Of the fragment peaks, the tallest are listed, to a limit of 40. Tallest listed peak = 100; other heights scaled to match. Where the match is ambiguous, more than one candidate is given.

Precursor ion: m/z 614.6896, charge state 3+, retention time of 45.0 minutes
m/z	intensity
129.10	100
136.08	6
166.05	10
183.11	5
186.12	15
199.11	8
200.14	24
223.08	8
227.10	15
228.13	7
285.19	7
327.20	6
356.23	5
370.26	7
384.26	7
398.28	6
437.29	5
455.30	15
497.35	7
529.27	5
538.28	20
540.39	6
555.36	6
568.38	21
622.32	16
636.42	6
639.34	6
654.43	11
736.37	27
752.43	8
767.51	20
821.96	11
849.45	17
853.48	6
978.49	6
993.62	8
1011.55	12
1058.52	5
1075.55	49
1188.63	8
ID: AKAVGKVIPELNGKLTGM(ox) (50%) / AKAVGKVLPELNGKLTGM(ox) (50%)
Fragment ions (top candidate):
- 166.05: y1
- 223.08: y2
- 622.32: y6
- 736.37: y7
- 849.45: y8
- 978.49: y9
- 1075.55: y10
- 538.28: y10^2
- 1188.63: y11
- 821.96: y16^2
- 200.14: b2
- 555.36: b6
- 654.43: b7
- 767.51: b8
- 384.26: b8^2
- 993.62: b10
- 1011.55: y10-CH4SO
- 1058.52: y10-NH3
- 529.27: y10-H2O^2
- 183.11: b2-NH3
- 636.42: b7-H2O
- 186.12: internal-GK
- 199.11: internal-PE-CO
- 227.10: internal-PE
- 228.13: internal-LN
- 285.19: internal-VGK
- 356.23: internal-KAVG
- 398.28: internal-GKVI
- 639.34: internal-PELNGK

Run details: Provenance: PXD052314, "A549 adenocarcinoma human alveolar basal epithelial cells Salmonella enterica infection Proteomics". The study covers Escherichia coli and Homo sapiens. No digest: the peptides were measured without adding a protease. For these measurements the instrument was Orbitrap Exploris 480 and fragmentation was done by HCD.